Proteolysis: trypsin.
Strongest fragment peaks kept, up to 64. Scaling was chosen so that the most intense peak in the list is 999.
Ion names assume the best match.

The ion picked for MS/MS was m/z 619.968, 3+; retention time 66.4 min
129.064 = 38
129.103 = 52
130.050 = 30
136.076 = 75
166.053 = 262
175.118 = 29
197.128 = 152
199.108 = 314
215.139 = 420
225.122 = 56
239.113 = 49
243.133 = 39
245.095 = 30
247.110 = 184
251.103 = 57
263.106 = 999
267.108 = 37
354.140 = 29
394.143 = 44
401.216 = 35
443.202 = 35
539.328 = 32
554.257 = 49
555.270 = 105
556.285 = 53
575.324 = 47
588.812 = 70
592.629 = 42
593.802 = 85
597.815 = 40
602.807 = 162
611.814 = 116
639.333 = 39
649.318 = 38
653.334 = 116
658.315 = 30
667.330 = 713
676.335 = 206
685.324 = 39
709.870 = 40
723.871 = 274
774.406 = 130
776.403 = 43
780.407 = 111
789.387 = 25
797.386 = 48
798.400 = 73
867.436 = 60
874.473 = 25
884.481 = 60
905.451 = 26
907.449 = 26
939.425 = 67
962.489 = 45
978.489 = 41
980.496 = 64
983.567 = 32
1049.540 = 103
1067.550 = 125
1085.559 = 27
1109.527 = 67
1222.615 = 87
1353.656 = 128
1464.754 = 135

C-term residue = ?
Residue: methionine (M).

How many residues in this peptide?
The peptide is 16 residues long.

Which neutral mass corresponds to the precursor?
That works out to 1856.882 Da: (m/z − 1.00728) × 3.

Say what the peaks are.
166.053: y1
199.108: y2-CH4SO
215.139: a2
225.122: b2-H2O
239.113: int(TH)
243.133: b2
245.095: y2-H2O
263.106: y2
267.108: int(HE)
354.140: int(SHE)
394.143: y3
443.202: int(GFTH)
602.807: b11-H2O++
611.814: b11++
676.335: b12++
685.324: b6
723.871: b13-H2O++
780.407: b7-H2O
789.387: b14-H2O++
867.436: b8-H2O
1067.550: b10-H2O
1085.559: b10
1222.615: b11
1464.754: b13

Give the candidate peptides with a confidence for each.
EIGFTHISLSHELMPM[Oxidation], 0.99